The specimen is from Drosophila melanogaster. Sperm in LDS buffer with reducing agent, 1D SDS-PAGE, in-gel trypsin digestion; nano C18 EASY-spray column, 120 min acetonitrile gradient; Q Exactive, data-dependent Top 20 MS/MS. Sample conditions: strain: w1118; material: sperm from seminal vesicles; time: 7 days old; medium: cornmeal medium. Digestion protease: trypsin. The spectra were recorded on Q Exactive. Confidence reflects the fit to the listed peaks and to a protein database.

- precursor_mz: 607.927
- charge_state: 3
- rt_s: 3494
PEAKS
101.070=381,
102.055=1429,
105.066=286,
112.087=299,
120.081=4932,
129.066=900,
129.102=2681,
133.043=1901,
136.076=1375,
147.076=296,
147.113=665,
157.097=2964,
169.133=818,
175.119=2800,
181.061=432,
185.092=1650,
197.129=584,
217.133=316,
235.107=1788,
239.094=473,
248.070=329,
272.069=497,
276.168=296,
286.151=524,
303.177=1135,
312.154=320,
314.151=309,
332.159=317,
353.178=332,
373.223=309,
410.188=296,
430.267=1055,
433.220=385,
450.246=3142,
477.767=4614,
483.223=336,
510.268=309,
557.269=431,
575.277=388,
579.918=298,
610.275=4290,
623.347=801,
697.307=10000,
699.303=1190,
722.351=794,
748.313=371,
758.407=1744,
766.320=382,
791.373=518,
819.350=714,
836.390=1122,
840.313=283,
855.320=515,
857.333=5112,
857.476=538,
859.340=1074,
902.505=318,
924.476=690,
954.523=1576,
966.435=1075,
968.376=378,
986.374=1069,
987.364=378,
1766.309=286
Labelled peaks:
101.07: Imm-Q
102.06: Imm-E
112.09: Imm-R-NH3
120.08: Imm-F
133.04: Imm-C(cam)
157.10: a2
175.12: y1
185.09: b2
248.07: int. C[+57.0215]S
276.17: int. FK
286.15: y2-NH3
303.18: y2
314.15: b3-H2O
332.16: b3
373.22: int. PFK
410.19: b7-NH3^2
433.22: y3-NH3
450.25: y3
483.22: b8^2
557.27: b5-H2O
575.28: b5
610.28: y4
697.31: y5
722.35: b6
819.35: y12^2
836.39: b7
840.31: y6-NH3
857.33: y6
968.38: y7-H2O
986.37: y7
First choice: SPFKDFNEC[+57.0215]SC[+57.0215]FQR
Confidence: secure, 99%
Modified residues: carbamidomethylation on C9 and carbamidomethylation on C11
Theoretical neutral mass: 1820.7610 Da
Bond coverage: 11 of 13
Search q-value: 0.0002
Precursor neutral mass: 1820.759 Da
Order not shown by the fragments: S1-P2, K4-D5
Looks chimeric with: DFPVDNVPVSK (2+), giving y1 147.11, y4 430.27, y7 758.41, y8 857.48, y9 954.52